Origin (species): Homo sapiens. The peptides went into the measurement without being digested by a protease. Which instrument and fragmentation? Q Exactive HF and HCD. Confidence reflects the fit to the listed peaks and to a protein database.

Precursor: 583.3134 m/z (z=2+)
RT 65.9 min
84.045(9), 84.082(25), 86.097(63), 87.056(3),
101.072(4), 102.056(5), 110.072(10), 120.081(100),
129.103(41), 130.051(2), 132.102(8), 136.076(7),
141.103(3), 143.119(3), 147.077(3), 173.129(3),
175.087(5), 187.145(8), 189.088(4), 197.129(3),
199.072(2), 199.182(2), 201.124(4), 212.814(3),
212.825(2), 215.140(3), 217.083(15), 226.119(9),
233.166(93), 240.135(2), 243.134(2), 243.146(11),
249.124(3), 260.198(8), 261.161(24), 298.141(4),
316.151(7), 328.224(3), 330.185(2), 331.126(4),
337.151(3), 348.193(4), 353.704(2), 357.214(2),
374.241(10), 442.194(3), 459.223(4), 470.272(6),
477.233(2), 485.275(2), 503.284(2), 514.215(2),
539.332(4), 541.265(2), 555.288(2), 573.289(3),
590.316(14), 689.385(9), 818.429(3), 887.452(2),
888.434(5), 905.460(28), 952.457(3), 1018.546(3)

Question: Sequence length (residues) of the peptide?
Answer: Residue count: 10.

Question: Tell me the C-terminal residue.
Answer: That is leucine or isoleucine (L/I).

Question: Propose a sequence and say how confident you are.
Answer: FLSEVSENKL
Conf.: 99%
Next best: nothing close

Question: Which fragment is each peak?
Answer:
84.05: imm. E-18
84.08: imm. K-17
86.10: imm. L/I
87.06: imm. N
102.06: imm. E
120.08: imm. F
132.10: y1
173.13: internal LS-28
189.09: internal SE-28
199.07: internal SE-18
201.12: internal LS
217.08: internal SE
233.17: a2
243.15: internal NK
260.20: y2
261.16: b2
298.14: internal SEV-18
316.15: internal SEV
330.19: b3-18
331.13: internal SEN
348.19: b3
357.21: y3-17
374.24: y3
459.22: b4-18
477.23: b4
485.28: y4-18
503.28: y4
573.29: y5-17
590.32: y5
689.39: y6
818.43: y7
887.45: y8-18
888.43: y8-17
905.46: y8
1018.55: y9

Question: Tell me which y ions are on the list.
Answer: y1, y2, y3, y4, y5, y6, y7, y8 and y9.

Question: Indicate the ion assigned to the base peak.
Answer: The peak at m/z 120.081 is the ion imm. F, which here means the immonium ion of phenylalanine.

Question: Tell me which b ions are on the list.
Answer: b2, b3 and b4.

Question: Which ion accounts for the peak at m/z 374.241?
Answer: Assignment for m/z 374.241: y3, i.e. the last 3 residues (NKL), charge 1+.